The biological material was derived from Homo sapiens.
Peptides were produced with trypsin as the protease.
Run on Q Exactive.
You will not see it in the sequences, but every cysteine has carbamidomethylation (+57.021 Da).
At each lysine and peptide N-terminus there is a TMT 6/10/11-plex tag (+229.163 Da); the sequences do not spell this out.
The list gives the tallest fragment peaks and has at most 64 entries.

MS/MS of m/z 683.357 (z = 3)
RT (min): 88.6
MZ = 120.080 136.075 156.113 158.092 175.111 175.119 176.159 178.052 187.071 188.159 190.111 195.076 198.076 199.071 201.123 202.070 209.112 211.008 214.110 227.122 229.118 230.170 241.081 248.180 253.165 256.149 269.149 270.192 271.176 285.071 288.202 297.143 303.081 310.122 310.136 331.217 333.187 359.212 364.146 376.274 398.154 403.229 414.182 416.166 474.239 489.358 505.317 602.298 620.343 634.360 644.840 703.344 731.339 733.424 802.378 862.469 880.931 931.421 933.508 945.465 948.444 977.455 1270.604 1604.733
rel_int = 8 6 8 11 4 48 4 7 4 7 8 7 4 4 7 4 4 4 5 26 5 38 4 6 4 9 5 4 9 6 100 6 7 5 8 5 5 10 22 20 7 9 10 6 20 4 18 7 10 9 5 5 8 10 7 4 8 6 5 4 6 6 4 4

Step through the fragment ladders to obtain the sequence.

The 3+ precursor at m/z 683.357 corresponds to a neutral mass of 2047.049 Da.

y series, C-terminal end first, starting from the mass of water plus a proton (19.018):
y1 175.119: +156.101 = R
y2 288.202: +113.083 = L/I
y3 403.229: +115.027 = D
Between the last y ion and the whole peptide (MH+): 1644.83 = an unresolved gap

b ladder as read from the N-terminus, with a proton (1.007) as the base:
b1 359.212: +358.205 = E with the terminal +229.16
b2 474.239: +115.027 = D
b3 602.298: +128.059 = Q
b4 731.339: +129.041 = E
b5 802.378: +71.039 = A
b6 931.421: +129.043 = E

b 931.421 plus y 403.229 differs from the neutral mass plus two protons by 714.41 = an unresolved gap

These singly charged ions give only part of the sequence: EDQEAE{714.41}DLR. L is written for L/I.

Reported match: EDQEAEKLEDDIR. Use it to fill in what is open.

714.41 Da is K[TMT6plex]LED, whose residues add up to 714.411.
Peptide mass: 2047.048 Da (calculated).

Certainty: 99%
Peaks accounted for:
ion	m/z
y2	288.202
y1	175.119
intact tag	230.170
b2	474.239
y1-NH3	158.092
b1	359.212
y2-NH3	271.176
y3	403.229
b4	731.339
b11(2+)	880.931
b5	802.378
b3	602.298
b6	931.421
a1	331.217
a4	703.344
b7(2+)	644.840
y2-H2O	270.192